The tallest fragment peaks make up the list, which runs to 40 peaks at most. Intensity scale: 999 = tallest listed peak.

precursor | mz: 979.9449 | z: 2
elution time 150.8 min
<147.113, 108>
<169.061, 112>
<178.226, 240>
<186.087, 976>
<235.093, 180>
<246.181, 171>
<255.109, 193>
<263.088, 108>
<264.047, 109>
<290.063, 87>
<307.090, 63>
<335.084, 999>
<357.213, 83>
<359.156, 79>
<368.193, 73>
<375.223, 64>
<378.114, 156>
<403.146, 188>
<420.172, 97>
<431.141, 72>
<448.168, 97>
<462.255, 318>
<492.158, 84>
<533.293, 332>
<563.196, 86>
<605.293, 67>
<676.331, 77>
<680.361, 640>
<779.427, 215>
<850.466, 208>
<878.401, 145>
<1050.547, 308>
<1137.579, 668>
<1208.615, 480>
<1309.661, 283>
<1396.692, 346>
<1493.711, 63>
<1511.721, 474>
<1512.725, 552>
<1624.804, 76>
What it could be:
#1 ANC(mmts)IDSTASAEAVFASEVK 0.99
Modifications: methylthio (MMTS) blocking on C3
Molecular formula: C81H131N21O31S2
Calculated mass: 1957.8761 Da
Error: -0.4 ppm
Matched intensity: 90%
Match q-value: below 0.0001
From protein: rRNA 2'-O-methyltransferase fibrillarin (Fbl, P35550)
Residues: 272-290
Taxon: Mus musculus
Observed mass: 1957.875 Da
Order taken from the database: A1-N2, A10-E11
Matched peaks: y1 = 147.113, y2 = 246.181, y3 = 375.223, y4 = 462.255, y5 = 533.293, y6 = 680.361, y7 = 779.427, y8 = 850.466, y10 = 1050.547, y11 = 1137.579, y12 = 1208.615, y13 = 1309.661, y14 = 1396.692, y15 = 1511.721, y16 = 1624.804, b2 = 186.087, b3 = 335.084, b4 = 448.168, b5 = 563.196, y3-18 = 357.213, y15-18 = 1493.711, y17-18^2 = 878.401, b2-17 = 169.061, b4-17 = 431.141, a3 = 307.090, a4 = 420.172, internal-C(mmts)I-28 = 235.093, internal-C(mmts)I = 263.088, internal-NC(mmts) = 264.047, internal-ASAE = 359.156, internal-C(mmts)ID = 378.114, internal-NC(mmts)ID = 492.158, y15 isotope = 1512.725

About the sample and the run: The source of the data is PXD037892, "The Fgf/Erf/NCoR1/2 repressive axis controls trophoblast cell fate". Taxonomy: Mus musculus. Sample details: strain: TSGFP trophoblast stem cell line; material: trophoblast stem cells; genotype: Tbl1x-3xFlag overexpression; treatment: PD0325901; dose: 3 µM; extract: anti-FLAG co-immunoprecipitation of nuclear extract, on-bead digest; method: Orbitrap Fusion Lumos. The proteins underwent trypsin digestion. Precursor fragmentation: HCD.